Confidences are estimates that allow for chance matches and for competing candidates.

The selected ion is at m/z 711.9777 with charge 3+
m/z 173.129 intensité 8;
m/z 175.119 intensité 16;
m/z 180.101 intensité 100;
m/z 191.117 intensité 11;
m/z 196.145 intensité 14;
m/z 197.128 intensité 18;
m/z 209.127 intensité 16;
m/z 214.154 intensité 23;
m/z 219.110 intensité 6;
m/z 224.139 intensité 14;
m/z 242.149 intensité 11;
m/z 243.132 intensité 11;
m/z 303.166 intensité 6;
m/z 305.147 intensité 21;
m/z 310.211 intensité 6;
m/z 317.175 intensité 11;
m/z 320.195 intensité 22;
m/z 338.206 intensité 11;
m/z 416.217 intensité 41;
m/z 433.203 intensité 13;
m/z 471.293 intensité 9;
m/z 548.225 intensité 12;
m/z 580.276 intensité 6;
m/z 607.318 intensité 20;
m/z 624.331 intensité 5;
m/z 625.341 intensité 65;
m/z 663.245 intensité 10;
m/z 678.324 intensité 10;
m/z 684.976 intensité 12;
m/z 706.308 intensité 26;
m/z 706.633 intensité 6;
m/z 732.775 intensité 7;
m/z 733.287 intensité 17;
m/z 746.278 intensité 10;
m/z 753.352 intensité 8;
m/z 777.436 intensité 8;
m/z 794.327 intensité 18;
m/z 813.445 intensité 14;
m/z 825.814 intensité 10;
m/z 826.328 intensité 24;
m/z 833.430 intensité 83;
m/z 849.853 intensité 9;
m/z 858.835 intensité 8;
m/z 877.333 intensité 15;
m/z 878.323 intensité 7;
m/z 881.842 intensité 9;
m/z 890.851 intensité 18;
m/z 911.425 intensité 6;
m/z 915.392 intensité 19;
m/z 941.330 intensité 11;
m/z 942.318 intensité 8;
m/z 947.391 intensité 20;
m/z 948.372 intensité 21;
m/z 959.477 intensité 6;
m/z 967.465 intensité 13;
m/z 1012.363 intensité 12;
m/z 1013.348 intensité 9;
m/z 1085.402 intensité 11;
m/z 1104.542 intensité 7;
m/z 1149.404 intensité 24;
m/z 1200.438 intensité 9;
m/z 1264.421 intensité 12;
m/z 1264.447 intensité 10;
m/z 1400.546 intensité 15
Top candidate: QLIEWSIDHAMM(ox)DDEER, 0.60 or QLIEWSIDHAM(ox)MDDEER, 0.35
Protein match: Adenosine deaminase domain-containing protein (SMACR_07113, A0A8S8ZWW9)
Location: 687-703
Protein's organism: Sordaria macrospora
Measured neutral mass: 2132.911 Da
Peak identities for the leading candidate:
175.119,y1
214.154,a2
224.139,b2-H2O
242.149,b2
338.206,b3-NH3
433.203,y3
548.225,y4
663.245,y5
706.308,prec-NH3 3+
732.775,y12 2+
825.814,y13 2+
877.333,y7-CH4SO
881.842,y14-NH3 2+
941.330,y7
948.372,y8-CH4SO
967.465,b8-H2O
1012.363,y8
1104.542,b9-H2O
1149.404,y9
1264.447,y10

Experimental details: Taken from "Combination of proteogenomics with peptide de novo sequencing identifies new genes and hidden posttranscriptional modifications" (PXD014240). Derived from Sordaria macrospora. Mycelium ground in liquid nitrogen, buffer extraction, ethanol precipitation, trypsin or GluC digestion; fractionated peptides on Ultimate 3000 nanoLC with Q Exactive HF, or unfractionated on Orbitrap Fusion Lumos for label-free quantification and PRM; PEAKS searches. Conditions of this sample: strain: R19027 (wild type); genotype: wild type; genome: PRJNA391581; material: mycelium; time: 7 days; medium: BMM liquid medium; method: trypsin digestion, pH 8. Proteins were proteolysed with trypsin.